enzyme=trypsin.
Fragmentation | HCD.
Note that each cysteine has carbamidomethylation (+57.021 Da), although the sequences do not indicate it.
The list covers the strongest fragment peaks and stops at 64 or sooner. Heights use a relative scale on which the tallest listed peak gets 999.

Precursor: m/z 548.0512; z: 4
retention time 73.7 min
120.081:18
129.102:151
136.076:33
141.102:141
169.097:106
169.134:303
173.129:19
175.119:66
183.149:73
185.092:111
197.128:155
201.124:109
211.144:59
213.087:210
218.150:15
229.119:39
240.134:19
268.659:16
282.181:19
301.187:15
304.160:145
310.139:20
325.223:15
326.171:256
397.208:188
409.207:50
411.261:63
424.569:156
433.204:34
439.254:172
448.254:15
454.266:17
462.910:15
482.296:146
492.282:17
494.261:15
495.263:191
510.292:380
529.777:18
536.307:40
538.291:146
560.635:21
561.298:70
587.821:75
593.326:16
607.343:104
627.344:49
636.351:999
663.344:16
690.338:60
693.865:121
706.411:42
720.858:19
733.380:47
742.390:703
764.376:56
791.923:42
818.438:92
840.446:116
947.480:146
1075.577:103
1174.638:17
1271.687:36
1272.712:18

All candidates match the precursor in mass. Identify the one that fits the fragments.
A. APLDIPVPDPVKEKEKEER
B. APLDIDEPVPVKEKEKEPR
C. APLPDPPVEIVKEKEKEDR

The peptide is APLDIPVPDPVKEKEKEER (A).

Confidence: 0.99
Fragment matches:
141.102,a2
169.097,b2
169.134,internal PV-28
175.119,y1
183.149,internal PL-28
185.092,internal PD-28
197.128,internal PV
201.124,internal LD-28
211.144,internal PL
213.087,internal PD
229.119,internal LD
282.181,b3
304.160,y2
310.139,internal PDP
325.223,internal PVK
326.171,internal PLD
397.208,b4
409.207,internal PVPD
424.569,y10^3
433.204,y3
439.254,internal PLDI
454.266,internal PVKE
462.910,y11^3
482.296,a5
492.282,b5-18
495.263,y12^3
510.292,b5
529.777,y8-17^2
536.307,internal PLDIP
538.291,y8^2
560.635,y14^3
561.298,y4
587.821,y9^2
607.343,b6
627.344,y10-18^2
636.351,y10^2
690.338,y5
693.865,y11^2
706.411,b7
733.380,y12-18^2
742.390,y12^2
791.923,y13^2
818.438,y6
840.446,y14^2
947.480,y7
1075.577,y8
1174.638,y9
1271.687,y10